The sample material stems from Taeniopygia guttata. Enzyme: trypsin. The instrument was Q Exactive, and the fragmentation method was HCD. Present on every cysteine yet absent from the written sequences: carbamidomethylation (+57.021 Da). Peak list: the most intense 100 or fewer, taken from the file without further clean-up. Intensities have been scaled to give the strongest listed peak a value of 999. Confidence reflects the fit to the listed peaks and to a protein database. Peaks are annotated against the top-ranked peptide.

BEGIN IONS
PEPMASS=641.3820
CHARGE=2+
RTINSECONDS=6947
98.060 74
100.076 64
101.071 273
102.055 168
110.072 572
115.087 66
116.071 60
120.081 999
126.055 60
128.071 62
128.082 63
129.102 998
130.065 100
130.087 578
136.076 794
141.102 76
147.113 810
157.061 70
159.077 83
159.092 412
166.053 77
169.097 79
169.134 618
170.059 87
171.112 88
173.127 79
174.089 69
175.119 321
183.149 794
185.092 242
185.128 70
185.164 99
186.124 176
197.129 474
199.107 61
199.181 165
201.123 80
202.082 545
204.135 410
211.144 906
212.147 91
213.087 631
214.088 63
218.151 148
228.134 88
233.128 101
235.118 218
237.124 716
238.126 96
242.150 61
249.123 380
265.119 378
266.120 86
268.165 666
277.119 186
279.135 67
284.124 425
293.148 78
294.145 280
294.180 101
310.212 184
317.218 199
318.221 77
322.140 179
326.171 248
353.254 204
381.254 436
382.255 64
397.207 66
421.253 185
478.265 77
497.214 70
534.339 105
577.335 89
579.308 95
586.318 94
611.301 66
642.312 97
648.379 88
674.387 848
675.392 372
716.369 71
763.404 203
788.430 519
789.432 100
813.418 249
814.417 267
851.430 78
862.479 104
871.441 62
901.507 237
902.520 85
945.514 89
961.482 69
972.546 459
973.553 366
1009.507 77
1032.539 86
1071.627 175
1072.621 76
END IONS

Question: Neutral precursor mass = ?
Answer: Computed: 1280.749 Da. Method: (m/z − 1.00728) × 2.

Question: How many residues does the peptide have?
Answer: The peptide has 12 residues.

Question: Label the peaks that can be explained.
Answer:
- 147.113: y1 +K
- 218.151: y2 +A
- 577.335: y5 +PVY
- 674.387: y6 +P
- 788.430: y7 +N
- 901.507: y8 +I
- 972.546: y9 +A
- 1071.627: y10 +V
- 211.144: b2 +LP
- 310.212: b3 +V
- 381.254: b4 +A
- 129.102: y1-H2O
- 130.087: y1-NH3
- 201.123: y2-NH3
- 478.265: y9-NH3(2+)
- 183.149: a2
- 353.254: a4
- 268.165: int PVA
- 294.180: int PPV
- 136.076: immonium Y
- 212.147: b2 isotope
- 382.255: b4 isotope
- 675.392: y6 isotope
- 789.432: y7 isotope
- 973.553: y9 isotope

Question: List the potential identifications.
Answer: LPVAINPPVYAK (98%)

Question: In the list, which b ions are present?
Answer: b2, b3 and b4.

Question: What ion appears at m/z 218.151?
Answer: The signal at m/z 218.151 corresponds to y2, namely the last 2 residues (AK), charge 1+.